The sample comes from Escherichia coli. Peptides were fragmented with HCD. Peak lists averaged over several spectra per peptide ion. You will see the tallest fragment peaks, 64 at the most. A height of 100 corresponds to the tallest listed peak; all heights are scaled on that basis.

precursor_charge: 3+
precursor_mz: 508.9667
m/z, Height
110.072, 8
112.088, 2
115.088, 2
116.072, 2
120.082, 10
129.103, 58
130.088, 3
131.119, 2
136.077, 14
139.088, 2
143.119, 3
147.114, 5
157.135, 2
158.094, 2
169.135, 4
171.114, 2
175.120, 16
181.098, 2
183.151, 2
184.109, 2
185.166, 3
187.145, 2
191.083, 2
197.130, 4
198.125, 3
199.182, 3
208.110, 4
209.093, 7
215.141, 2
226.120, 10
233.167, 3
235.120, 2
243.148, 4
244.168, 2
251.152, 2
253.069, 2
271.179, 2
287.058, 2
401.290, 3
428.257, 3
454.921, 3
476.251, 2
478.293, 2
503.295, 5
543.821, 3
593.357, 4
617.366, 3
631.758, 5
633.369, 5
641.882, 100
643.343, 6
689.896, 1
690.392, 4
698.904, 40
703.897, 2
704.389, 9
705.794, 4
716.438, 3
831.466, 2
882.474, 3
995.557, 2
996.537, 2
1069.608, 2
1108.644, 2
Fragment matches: Imm-R-NH3 (112.088), y1-NH3 (158.094), internal-PV-CO (169.135), y1 (175.120), internal-PV (197.130), b2-NH3 (226.120), b2 (243.148), y2-NH3 (271.179), y3 (401.290), y11+++ (428.257), p-NH3+++ (503.295), y9++ (543.821), y10++ (593.357), y5 (617.366), y11-NH3++ (633.369), y11++ (641.882), y12-H2O++ (689.896), y12-NH3++ (690.392), y12++ (698.904), y6 (716.438), y7 (831.466), y9-NH3 (1069.608)
Candidate: KNPVVRDVSEIIR
Match confidence: very strong
Chemical formula: C66H117N21O20 | Residues the ladder does not order: V5-R6, S9-E10